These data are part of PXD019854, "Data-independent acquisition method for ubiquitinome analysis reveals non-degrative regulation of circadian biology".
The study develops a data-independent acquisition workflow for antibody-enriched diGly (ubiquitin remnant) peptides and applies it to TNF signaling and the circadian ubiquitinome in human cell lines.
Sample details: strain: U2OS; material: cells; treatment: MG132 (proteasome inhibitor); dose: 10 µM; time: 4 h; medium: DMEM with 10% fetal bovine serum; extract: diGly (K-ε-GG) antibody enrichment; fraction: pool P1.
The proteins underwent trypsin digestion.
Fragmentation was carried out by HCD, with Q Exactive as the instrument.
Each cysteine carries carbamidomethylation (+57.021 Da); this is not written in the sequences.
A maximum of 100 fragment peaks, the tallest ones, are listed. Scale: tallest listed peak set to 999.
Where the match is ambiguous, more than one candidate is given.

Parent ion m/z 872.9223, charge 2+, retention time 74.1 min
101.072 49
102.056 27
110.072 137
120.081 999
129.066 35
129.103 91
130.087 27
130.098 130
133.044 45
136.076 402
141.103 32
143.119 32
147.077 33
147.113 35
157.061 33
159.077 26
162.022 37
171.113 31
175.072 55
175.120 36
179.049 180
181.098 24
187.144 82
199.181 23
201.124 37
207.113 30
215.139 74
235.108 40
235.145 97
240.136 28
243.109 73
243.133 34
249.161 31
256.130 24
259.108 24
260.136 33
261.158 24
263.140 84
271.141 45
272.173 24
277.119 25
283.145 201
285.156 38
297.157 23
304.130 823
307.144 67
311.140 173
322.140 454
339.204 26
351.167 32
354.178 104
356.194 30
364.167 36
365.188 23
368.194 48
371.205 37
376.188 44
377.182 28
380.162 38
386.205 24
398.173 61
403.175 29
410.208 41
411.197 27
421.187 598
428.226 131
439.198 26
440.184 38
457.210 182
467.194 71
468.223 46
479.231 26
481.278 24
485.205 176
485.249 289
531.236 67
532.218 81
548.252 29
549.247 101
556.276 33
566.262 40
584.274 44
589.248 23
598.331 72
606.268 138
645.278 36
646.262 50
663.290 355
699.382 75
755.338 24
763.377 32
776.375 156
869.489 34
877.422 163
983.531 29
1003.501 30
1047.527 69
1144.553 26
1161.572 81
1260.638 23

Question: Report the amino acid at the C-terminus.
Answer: That is cysteine (C).

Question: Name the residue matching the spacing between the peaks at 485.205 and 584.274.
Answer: With a residue mass of 99.068, valine (V) matches the gap of 99.069.

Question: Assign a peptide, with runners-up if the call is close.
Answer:
  SSFYVNGLTLGGQK(+114.04)C 0.99

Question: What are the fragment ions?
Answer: 179.049 -> y1 | 421.187 -> y2 | 549.247 -> y3 | 606.268 -> y4 | 663.290 -> y5 | 776.375 -> y6 | 877.422 -> y7 | 1047.527 -> y9 | 1161.572 -> y10 | 1260.638 -> y11 | 175.072 -> b2 | 322.140 -> b3 | 485.205 -> b4 | 584.274 -> b5 | 755.338 -> b7 | 403.175 -> y2-H2O | 531.236 -> y3-H2O | 532.218 -> y3-NH3 | 646.262 -> y5-NH3 | 1144.553 -> y10-NH3 | 157.061 -> b2-H2O | 304.130 -> b3-H2O | 467.194 -> b4-H2O | 566.262 -> b5-H2O | 147.077 -> a2 | 457.210 -> a4 | 556.276 -> a5 | 143.119 -> internal-GL-CO | 171.113 -> internal-GL | 187.144 -> internal-LT-CO | 207.113 -> internal-SF-CO | 215.139 -> internal-LT | 235.108 -> internal-SF | 235.145 -> internal-YV-CO | 243.109 -> internal-GGQ | 263.140 -> internal-YV | 271.141 -> internal-VNG | 283.145 -> internal-FY-CO | 285.156 -> internal-NGL | 311.140 -> internal-FY | 356.194 -> internal-LGGQ | 371.205 -> internal-QK(+114.04) | 377.182 -> internal-YVN | 380.162 -> internal-SFY-H2O | 386.205 -> internal-NGLT | 398.173 -> internal-SFY | 410.208 -> internal-FYV | 428.226 -> internal-GQK(+114.04) | 485.249 -> internal-GGQK(+114.04) | 101.072 -> Imm-Q | 120.081 -> Imm-F | 133.044 -> Imm-C(cam) | 136.076 -> Imm-Y

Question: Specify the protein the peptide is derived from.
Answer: Profilin-1 (PFN1, P07737), residues 57 to 71.

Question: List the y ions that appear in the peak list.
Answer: y1, y2, y3, y4, y5, y6, y7, y9, y10 and y11.

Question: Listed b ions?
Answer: b2, b3, b4, b5 and b7.